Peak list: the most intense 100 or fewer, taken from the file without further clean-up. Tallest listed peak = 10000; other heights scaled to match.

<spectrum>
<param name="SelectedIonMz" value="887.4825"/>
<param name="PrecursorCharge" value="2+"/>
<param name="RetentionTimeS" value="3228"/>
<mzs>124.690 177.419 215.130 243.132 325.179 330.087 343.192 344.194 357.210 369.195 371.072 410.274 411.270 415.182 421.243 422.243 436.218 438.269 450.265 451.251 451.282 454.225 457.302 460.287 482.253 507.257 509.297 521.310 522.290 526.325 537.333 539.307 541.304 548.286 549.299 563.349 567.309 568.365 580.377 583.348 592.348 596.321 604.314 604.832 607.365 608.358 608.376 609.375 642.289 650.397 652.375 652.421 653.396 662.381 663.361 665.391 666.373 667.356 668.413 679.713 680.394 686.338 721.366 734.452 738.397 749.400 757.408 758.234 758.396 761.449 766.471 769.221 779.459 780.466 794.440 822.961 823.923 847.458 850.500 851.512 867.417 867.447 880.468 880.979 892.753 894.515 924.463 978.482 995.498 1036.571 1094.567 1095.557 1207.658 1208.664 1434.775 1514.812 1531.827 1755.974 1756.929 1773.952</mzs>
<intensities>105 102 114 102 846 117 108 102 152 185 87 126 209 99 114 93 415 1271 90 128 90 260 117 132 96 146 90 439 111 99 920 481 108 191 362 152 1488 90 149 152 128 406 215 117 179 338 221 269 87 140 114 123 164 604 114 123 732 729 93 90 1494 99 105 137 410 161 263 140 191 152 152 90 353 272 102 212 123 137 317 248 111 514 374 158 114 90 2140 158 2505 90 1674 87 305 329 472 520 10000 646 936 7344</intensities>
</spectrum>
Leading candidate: EIPNLLVAGEAAGGIHGR
Probability correct: 99%
Modified residues: none
Chemical formula: C77H128N24O24
Precursor mass error: -1.6 ppm
Matched intensity: 76%
Backbone bonds with an ion: 14 of 17
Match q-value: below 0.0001
Neutral mass: 1772.950 Da
Order not shown by the fragments: G14-I15, H16-R18
Ions assigned: 243.132: b(2), 369.195: y(3), 436.218: b(4)-H2O, 438.269: IPNL internal, 454.225: b(4), 537.333: PNLLV internal, 539.307: y(5), 549.299: b(5)-H2O, 567.309: b(5), 596.321: y(6), 608.376: PNLLVA internal, 662.381: b(6)-H2O, 663.361: b(6)-NH3, 667.356: y(7), 680.394: b(6), 721.366: y(8)-NH3, 738.397: y(8), 757.408: y(16)-H2O 2+, 761.449: b(7)-H2O, 779.459: b(7), 780.466: b(7) isotope, 822.961: y(17) 2+, 850.500: b(8), 867.447: y(9), 924.463: y(10), 978.482: y(11)-NH3, 995.498: y(11), 1036.571: b(10), 1094.567: y(12), 1207.658: y(13), 1208.664: y(13) isotope, 1434.775: y(15), 1514.812: y(16)-NH3, 1531.827: y(16), 1773.952: prec

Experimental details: The protease here was trypsin.